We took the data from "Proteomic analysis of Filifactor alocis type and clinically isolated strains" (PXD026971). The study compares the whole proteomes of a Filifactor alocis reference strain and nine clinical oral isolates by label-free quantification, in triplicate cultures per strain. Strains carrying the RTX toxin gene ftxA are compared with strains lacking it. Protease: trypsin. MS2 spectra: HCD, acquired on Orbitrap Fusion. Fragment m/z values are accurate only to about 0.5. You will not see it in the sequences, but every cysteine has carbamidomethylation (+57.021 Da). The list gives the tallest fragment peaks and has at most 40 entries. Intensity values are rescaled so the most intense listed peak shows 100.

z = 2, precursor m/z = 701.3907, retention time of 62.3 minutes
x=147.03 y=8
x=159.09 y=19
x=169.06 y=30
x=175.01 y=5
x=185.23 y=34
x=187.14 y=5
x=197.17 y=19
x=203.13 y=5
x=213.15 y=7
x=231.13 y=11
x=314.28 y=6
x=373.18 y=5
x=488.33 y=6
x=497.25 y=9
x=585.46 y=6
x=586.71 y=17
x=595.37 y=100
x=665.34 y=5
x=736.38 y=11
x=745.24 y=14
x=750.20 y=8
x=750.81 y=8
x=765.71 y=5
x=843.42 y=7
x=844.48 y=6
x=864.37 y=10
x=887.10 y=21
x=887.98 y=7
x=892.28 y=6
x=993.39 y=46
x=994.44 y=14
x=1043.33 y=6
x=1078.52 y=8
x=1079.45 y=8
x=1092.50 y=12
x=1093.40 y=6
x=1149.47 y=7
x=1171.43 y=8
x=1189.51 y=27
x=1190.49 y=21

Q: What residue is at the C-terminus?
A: K, that is, lysine.

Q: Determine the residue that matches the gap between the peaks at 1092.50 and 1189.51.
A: Measured gap 97.01 versus residue mass 97.05: a match to proline (P).

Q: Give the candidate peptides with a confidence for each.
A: VIPVEQANQYLK
Reliability: firm

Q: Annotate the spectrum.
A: 147.03 = y1, 185.23 = a2, 213.15 = b2, 488.33 = y8-H2O++, 497.25 = y8++, 586.71 = y10-H2O++ or y10-NH3++, 595.37 = y10++, 665.34 = y5, 736.38 = y6, 864.37 = y7, 993.39 = y8, 994.44 = y8 M+1, 1092.50 = y9, 1093.40 = y9 M+1, 1171.43 = y10-H2O, 1189.51 = y10, 1190.49 = y10 M+1

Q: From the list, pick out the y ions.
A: y1, y5, y6, y7, y8, y9 and y10.

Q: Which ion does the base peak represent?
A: That peak, m/z 595.37, is y10++: the last 10 residues (PVEQANQYLK), charge 2+.

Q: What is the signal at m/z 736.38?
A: m/z: 736.38 | Ion: y6 | Description: the last 6 residues (ANQYLK), charge 1+

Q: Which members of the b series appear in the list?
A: b2.